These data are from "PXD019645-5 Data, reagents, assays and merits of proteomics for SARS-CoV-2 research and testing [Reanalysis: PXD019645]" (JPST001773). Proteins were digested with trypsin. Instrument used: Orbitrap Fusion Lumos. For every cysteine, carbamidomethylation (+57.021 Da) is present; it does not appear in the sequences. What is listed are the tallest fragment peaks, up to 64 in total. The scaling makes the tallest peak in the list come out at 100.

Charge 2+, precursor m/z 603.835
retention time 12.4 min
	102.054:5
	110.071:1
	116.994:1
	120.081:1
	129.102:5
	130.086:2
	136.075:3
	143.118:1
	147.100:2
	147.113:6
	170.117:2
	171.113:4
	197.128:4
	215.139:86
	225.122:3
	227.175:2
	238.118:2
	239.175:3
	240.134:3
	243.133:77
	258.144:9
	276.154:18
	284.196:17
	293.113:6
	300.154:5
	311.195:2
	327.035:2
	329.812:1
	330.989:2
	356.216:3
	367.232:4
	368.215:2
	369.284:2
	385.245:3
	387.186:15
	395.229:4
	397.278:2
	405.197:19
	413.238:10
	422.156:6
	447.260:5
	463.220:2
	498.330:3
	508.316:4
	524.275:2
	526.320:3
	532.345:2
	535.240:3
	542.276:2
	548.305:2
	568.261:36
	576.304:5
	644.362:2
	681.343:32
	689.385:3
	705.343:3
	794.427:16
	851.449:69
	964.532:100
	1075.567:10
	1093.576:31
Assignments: 102.05 (Imm-E) | 129.10 (y1-H2O) | 130.09 (y1-NH3) | 136.08 (Imm-Y) | 143.12 (LG-CO internal) | 147.11 (y1) | 171.11 (LG internal) | 215.14 (a2) | 225.12 (b2-H2O) | 227.18 (LL internal) | 243.13 (b2) | 258.14 (y2-H2O) | 276.15 (y2) | 284.20 (LGL internal) | 293.11 (YE internal) | 300.15 (ELG internal) | 356.22 (b3) | 385.25 (a4) | 387.19 (y3-H2O) | 395.23 (b4-H2O) | 397.28 (LGLL internal) | 405.20 (y3) | 413.24 (b4) | 422.16 (YEE internal) | 447.26 (GLLY internal) | 498.33 (a5) | 508.32 (b5-H2O) | 526.32 (b5) | 535.24 (LYEE internal) | 568.26 (y4) | 681.34 (y5) | 794.43 (y6) | 851.45 (y7) | 964.53 (y8) | 1075.57 (y9-H2O) | 1093.58 (y9)
Best candidate: IELGLLYEEK
Confidence: firm
Next best: nothing close
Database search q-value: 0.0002
Precursor neutral mass: 1205.655 Da
Order not shown by the fragments: none